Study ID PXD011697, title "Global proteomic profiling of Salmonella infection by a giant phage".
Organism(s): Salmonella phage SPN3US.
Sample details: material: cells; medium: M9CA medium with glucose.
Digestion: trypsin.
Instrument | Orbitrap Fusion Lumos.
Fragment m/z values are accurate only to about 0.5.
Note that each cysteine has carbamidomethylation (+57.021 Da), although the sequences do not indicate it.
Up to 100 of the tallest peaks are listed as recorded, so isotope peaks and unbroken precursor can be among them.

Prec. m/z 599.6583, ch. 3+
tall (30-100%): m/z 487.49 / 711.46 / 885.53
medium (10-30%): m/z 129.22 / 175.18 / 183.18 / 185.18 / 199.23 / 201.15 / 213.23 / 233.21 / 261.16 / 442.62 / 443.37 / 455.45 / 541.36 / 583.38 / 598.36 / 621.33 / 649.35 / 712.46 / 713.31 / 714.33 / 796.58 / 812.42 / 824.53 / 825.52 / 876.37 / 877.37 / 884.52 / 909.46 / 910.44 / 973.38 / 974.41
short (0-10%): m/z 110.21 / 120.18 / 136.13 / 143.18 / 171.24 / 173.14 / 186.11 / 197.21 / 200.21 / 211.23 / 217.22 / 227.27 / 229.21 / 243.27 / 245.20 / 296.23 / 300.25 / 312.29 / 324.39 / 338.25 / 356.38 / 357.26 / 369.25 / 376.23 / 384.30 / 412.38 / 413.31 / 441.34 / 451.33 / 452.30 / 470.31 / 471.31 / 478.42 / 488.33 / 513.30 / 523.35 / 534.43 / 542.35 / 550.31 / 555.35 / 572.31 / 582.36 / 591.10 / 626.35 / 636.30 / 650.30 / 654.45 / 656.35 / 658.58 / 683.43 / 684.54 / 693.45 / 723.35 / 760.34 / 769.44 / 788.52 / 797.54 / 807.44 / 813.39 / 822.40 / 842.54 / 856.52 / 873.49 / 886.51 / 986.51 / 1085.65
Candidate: KIGLELGLPYDM[Oxidation]LYR - 99%
Mods: oxidation on M12; Molecular formula: C83H133N19O23S; Precursor error: -0.7 ppm; Intensity explained: 38%; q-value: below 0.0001; Residues the ladder does not order: K1-L4, D11-M12
Marked peaks: 175.18 -> y1 | 338.25 -> y2 | 451.33 -> y3 | 713.31 -> y5 | 876.37 -> y6 | 973.38 -> y7 | 487.49 -> y7++ | 572.31 -> y9++ | 412.38 -> b4 | 541.36 -> b5 | 654.45 -> b6 | 711.46 -> b7 | 356.38 -> b7++ | 824.53 -> b8 | 812.42 -> b14++ | 523.35 -> b5-H2O | 136.13 -> Y immonium | 542.35 -> b5 isotope | 712.46 -> b7 isotope | 714.33 -> y5 isotope | 825.52 -> b8 isotope | 877.37 -> y6 isotope | 974.41 -> y7 isotope